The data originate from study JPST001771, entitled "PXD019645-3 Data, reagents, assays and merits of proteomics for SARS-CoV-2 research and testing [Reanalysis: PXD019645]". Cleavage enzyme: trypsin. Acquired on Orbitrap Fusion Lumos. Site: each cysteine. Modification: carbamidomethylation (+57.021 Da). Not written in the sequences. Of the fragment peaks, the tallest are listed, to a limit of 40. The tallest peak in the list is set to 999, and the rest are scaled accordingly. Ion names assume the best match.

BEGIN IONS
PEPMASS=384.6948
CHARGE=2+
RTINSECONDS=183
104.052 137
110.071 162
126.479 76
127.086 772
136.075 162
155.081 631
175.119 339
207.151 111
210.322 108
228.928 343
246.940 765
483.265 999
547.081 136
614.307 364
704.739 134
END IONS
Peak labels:
y1	175.119
y4	483.265
y5	614.307
b2	155.081
a2	127.086
imm M	104.052
Best hit: GPMPPNR (probable)
Modifications: none | Monoisotopic mass: 767.3748 Da | Cleavages seen: 3 of 6 | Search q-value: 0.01 | Measured neutral mass: 767.375 Da | Order taken from the database: G1-P2, P4-N6